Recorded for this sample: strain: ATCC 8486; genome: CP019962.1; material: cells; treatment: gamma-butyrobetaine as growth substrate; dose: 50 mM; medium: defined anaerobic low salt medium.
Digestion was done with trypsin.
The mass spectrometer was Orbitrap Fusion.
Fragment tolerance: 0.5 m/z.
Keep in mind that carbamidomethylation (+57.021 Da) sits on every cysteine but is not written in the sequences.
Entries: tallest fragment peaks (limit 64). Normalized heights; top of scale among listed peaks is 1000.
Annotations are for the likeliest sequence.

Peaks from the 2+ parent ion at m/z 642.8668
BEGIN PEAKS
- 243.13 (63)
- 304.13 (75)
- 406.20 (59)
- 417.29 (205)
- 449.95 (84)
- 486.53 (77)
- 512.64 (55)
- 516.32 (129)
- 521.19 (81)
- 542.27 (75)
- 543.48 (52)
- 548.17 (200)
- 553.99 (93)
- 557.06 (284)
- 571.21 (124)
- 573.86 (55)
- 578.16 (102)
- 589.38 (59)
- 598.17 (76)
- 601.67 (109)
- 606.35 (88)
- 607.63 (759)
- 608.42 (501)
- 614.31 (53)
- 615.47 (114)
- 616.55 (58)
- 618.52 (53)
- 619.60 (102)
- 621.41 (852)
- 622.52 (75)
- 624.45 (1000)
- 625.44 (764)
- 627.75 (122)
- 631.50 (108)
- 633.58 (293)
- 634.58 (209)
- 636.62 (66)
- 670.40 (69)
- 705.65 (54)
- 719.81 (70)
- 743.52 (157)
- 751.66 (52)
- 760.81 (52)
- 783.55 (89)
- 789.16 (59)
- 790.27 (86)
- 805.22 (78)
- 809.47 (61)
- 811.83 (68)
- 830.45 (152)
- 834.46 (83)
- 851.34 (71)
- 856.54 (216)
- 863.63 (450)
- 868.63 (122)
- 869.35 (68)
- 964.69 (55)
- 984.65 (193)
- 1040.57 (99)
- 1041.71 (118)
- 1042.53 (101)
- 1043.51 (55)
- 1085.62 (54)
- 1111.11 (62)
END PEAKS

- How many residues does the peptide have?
  Number of residues: 11.

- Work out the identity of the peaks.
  {"y2 +ER": 304.13, "y3 +L": 417.29, "y4 +V": 516.32, "y5 +V": 615.47, "y6 +Q": 743.52, "y7 +L": 856.54, "y8 +Q": 984.65, "y9^2 +Q": 557.06, "b5": 542.27, "b6 +Q": 670.40, "b8 +VV": 868.63, "b9-17": 964.69, "y5+i": 616.55}

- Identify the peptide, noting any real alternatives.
  TAQQLQVVLER (confidence 99%)

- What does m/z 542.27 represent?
  mz=542.27; ion=b5; description=the first 5 residues (TAQQL), charge 1+